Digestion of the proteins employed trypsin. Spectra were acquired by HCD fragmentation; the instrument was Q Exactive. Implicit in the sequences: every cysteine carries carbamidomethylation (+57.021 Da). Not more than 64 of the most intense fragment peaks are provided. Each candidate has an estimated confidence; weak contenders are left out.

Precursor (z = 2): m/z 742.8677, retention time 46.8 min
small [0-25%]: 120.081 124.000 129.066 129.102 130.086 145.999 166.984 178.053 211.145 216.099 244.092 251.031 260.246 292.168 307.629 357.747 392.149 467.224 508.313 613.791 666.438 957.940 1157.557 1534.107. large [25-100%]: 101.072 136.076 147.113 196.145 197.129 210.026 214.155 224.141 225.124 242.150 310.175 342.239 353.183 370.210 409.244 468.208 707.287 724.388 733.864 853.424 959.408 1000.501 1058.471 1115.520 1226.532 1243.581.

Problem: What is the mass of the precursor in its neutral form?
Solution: 1483.721 Da. Working: subtract the proton mass 1.00728 from the m/z, then multiply by 2.

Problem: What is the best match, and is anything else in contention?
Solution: QLQDFETDVVYK (confidence 99%)

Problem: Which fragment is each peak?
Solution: 101.072 is a1, 120.081 is immonium F, 129.102 is y1-18, 130.086 is y1-17, 136.076 is immonium Y, 147.113 is y1, 214.155 is a2, 216.099 is QD-28 internal, 224.141 is b2-18, 225.124 is b2-17, 242.150 is b2, 244.092 is QD internal, 292.168 is y2-18, 310.175 is y2, 353.183 is b3-17, 370.210 is b3, 409.244 is y3, 467.224 is b4-18, 468.208 is b4-17, 508.313 is y4, 724.388 is y6, 733.864 is parent-18^2+, 853.424 is y7, 959.408 is b8-18, 1000.501 is y8, 1058.471 is b9-18, 1115.520 is y9, 1157.557 is b10-18, 1243.581 is y10

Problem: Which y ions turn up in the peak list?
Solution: y1, y2, y3, y4, y6, y7, y8, y9 and y10.

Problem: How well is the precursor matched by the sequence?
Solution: The deviation from the calculated m/z of 742.8670 is +0.9 ppm.

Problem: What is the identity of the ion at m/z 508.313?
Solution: m/z 508.313, ion y4, the last 4 residues (VVYK), charge 1+.

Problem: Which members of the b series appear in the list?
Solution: b2 and b3.